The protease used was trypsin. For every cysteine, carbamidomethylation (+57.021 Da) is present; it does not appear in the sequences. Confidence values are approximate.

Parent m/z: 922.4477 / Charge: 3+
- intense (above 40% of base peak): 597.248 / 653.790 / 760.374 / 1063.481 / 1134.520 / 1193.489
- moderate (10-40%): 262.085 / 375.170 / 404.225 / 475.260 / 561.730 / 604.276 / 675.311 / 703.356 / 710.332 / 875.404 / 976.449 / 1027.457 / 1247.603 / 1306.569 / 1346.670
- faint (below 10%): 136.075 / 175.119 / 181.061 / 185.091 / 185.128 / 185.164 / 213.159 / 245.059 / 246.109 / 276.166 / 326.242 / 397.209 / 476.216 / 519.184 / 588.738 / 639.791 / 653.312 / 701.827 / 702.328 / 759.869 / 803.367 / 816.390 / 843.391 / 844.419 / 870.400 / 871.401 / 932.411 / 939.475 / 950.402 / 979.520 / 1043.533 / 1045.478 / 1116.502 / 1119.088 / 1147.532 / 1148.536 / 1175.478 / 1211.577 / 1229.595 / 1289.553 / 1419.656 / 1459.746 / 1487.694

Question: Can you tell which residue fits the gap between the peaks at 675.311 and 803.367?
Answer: The two peaks differ by 128.056; this matches glutamine (Q), residue mass 128.059.

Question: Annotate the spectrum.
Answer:
y1: 175.119
y2: 276.166
y3: 404.225
y4: 475.260
y6: 703.356
y7: 760.374
y8: 875.404
y9: 976.449
y10: 1063.481
y11: 1134.520
y12: 1247.603
y13: 1346.670
y14: 1459.746
b2: 262.085
b3: 375.170
b4: 476.216
b6: 604.276
b7: 675.311
b8: 803.367
b9: 950.402
b12: 1193.489
b13: 1306.569
b14: 1419.656
y10-H2O: 1045.478
y11-H2O: 1116.502
y12-H2O: 1229.595
b2-NH3: 245.059
b12-H2O: 1175.478
b13-NH3: 1289.553
AI internal: 185.128
LV-CO internal: 185.164
LV internal: 213.159
ILV internal: 326.242

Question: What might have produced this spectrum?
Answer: NM(ox)ITGAAQM(ox)DGAILVIASTDGPMAQTR [almost certain]